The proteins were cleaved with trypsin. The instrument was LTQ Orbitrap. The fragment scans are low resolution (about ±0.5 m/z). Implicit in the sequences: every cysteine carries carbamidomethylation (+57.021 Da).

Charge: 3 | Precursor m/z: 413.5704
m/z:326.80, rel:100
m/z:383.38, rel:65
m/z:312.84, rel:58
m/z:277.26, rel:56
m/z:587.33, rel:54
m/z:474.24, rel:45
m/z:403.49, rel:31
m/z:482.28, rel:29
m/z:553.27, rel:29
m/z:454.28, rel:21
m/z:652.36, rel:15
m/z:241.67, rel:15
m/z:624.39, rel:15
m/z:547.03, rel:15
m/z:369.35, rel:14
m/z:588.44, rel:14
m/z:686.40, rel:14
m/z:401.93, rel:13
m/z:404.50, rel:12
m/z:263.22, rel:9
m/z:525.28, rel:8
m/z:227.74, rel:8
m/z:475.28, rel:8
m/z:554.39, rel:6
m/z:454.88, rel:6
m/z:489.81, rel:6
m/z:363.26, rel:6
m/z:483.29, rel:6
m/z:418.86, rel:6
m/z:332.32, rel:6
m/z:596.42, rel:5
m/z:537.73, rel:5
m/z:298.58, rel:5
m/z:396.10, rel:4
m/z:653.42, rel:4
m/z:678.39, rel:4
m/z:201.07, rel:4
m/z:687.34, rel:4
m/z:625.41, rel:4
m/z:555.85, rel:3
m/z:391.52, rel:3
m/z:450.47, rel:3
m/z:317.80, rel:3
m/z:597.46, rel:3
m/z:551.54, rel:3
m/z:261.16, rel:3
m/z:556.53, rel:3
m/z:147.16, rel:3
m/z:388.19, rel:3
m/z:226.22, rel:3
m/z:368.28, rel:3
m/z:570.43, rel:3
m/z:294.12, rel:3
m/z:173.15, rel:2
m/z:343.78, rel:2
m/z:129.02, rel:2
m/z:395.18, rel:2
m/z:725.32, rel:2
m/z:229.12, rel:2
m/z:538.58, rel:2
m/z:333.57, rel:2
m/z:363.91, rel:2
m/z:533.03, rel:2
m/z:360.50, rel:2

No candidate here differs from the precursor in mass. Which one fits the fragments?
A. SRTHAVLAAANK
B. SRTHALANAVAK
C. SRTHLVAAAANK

A = SRTHAVLAAANK. Matched fragment ions of the b and y series: 21 for A, 12 for B and 14 for C.

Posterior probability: 99%
Fragment matches:
ion	m/z
y1	147.16
y2	261.16
y5	474.24
y6	587.33
y6^2	294.12
y7	686.40
y7^2	343.78
b4	482.28
b4^2	241.67
b5	553.27
b5^2	277.26
b6	652.36
b6^2	326.80
b7^2	383.38
b11^2	547.03
a5	525.28
b9^2 or a4	454.28
y5 isotope	475.28
b4 isotope	483.29
b5 isotope	554.39
y6 isotope	588.44
b6 isotope	653.42
y7 isotope	687.34